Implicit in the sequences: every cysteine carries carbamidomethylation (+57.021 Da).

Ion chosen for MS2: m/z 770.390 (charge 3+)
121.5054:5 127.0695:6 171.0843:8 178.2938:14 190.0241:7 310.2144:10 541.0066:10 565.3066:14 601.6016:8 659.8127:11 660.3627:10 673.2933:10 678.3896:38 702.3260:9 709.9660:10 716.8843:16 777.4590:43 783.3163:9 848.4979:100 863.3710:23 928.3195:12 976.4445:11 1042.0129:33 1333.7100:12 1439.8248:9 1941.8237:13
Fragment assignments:
mz,ion
565.3066,y5
678.3896,y6
777.4590,y7
848.4979,y8
1333.7100,y12
863.3710,b8
976.4445,b9
First choice: QGQYSPMAIEEQVAVIYAGVR (probable)
Elemental formula: C102H161N27O32S
Backbone bonds with an ion: 6 of 20
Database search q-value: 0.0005
Protein match: ATP synthase F(1) complex subunit alpha, mitochondrial (Atp5f1a, Q03265)
Measured neutral mass: 2308.148 Da

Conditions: The origin of the sample is Mus musculus. The sample: material: CD4+ effector T cells; extract: Strep-Tactin affinity purification of PD-1 complexes. Protease: trypsin. Instrument = Orbitrap Fusion Lumos. The software merged each recognised isotope cluster into one peak at charge 1.